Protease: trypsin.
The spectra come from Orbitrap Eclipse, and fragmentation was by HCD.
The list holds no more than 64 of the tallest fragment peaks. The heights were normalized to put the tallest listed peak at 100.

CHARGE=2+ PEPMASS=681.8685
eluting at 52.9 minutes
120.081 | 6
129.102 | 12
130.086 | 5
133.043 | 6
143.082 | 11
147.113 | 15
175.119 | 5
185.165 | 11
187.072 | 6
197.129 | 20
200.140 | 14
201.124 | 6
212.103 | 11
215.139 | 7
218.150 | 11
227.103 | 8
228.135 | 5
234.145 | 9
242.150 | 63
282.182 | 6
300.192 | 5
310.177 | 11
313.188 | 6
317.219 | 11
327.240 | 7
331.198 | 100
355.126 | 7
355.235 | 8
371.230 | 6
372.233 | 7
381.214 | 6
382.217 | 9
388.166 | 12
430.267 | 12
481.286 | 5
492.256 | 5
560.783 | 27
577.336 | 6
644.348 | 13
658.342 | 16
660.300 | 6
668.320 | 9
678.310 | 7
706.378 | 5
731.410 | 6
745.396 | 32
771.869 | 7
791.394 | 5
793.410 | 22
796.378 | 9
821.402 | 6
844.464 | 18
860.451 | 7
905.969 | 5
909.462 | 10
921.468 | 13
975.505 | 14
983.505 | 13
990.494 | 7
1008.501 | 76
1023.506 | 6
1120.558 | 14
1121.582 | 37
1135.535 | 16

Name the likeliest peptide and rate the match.
AAVISQSEFVPSK - 99%

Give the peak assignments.
m/z 331.198: y3
m/z 1008.501: y9
m/z 242.150: b3
m/z 1121.582: y10
m/z 793.410: y7
m/z 197.129: internal VP
m/z 147.113: y1
m/z 921.468: y8
m/z 129.102: y1-H2O
m/z 430.267: y4
m/z 143.082: b2
m/z 234.145: y2
m/z 355.235: b4
m/z 327.240: a4
m/z 990.494: y9-H2O
m/z 577.336: y5
m/z 120.081: imm. F
m/z 371.230: internal AVIS
m/z 282.182: internal VIS-H2O
m/z 201.124: internal IS
m/z 313.188: y3-H2O
m/z 130.086: y1-NH3
m/z 300.192: internal VIS
m/z 706.378: y6
Probable co-eluting peptide: LEPNLQAQMYR, 2+, precursor 681.85. Ions: y1 175.119, y5 668.320, y6 796.378, y7 909.462, y8 1023.506, y9 1120.558